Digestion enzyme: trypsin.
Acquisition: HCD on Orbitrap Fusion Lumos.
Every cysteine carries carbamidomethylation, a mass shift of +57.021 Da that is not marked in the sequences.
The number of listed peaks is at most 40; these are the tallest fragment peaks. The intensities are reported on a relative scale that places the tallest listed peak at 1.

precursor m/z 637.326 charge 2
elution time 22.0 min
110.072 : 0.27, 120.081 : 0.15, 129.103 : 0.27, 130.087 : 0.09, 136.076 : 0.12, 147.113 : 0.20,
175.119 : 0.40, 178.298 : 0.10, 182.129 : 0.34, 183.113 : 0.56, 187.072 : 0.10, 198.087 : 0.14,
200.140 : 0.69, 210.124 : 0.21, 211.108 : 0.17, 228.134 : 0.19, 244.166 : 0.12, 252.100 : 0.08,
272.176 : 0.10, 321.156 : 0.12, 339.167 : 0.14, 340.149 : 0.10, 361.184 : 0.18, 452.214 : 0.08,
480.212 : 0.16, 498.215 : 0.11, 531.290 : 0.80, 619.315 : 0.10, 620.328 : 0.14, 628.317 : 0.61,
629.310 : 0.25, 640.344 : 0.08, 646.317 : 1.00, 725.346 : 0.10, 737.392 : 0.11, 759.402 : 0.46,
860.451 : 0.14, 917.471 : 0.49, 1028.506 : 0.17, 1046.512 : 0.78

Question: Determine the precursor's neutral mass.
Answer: It is 1272.637 Da, since (m/z − 1.00728) × 2 gives that value.

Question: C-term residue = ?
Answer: Arginine, i.e. R.

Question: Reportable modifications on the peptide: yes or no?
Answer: Yes. Modification(s): deamidation on N7.

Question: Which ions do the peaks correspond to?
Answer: 175.119 -> y1 +R | 361.184 -> y3 +GE | 531.290 -> y5 +GI | 646.317 -> y6 +N(deam) | 759.402 -> y7 +L | 860.451 -> y8 +T | 917.471 -> y9 +G | 1046.512 -> y10 +E | 228.134 -> b2 +QV | 1028.506 -> y10-H2O | 210.124 -> b2-H2O | 211.108 -> b2-NH3 | 339.167 -> b3-H2O | 340.149 -> b3-NH3 | 725.346 -> b7-H2O | 200.140 -> a2 | 628.317 -> precursor-H2O++ | 187.072 -> EG internal

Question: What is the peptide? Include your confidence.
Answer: QVEGTLN(deam)GIGER, confident

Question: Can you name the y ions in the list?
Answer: y1, y3, y5, y6, y7, y8, y9 and y10.